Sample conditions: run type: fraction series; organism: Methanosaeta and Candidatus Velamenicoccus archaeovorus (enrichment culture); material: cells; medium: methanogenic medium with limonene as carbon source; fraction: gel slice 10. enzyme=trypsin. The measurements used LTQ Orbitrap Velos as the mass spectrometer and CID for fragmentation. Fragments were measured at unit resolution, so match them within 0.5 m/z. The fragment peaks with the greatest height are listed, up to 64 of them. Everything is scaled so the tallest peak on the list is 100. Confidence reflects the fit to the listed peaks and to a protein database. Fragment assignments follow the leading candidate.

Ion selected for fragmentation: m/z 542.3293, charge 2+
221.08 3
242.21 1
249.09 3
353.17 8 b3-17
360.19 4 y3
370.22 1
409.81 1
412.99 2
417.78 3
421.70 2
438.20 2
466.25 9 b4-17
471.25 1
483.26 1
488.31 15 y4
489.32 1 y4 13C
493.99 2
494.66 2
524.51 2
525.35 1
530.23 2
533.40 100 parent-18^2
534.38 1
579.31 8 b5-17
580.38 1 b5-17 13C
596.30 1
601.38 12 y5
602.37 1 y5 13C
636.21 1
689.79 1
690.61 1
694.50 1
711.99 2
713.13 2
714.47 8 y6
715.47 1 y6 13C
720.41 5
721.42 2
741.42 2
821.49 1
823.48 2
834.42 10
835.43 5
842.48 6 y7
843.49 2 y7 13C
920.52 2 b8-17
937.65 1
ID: QLQLLQNVK
Confidence: very high, 99%
PTMs: none; Formula: C48H86N14O14; Backbone bonds with an ion: 5 of 8; Precursor neutral mass: 1082.644 Da; Stretches of unproven order: Q1-L2, N7-K9